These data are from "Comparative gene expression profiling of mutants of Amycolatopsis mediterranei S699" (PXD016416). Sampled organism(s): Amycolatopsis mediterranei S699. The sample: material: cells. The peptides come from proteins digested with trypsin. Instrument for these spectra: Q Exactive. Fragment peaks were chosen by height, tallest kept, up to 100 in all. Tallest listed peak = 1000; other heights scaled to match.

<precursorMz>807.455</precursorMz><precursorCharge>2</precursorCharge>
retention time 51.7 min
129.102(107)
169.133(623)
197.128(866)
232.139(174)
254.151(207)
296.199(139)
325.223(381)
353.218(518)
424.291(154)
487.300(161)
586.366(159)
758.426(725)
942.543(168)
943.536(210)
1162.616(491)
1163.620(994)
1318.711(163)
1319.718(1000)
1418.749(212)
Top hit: VPVGVGYEQVVAALGR
Estimated probability: 99%
Lower-ranked matches: -
Chemical formula: C73H120N20O21
Calculated monoisotopic mass: 1612.8937 Da
Bond coverage: 8 of 15
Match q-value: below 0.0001
Protein's organism: Amycolatopsis mediterranei
Measured neutral mass: 1612.895 Da
Stretches of unproven order: V1-P2, G6-Y7, E8-V10, A12-L14, G15-R16
Peak annotations:
  169.133 a2
  197.128 b2
  232.139 y2
  254.151 int. PVG
  296.199 b3
  325.223 a4
  353.218 b4
  487.300 y5
  586.366 y6
  942.543 y9
  1162.616 y11
  1318.711 y13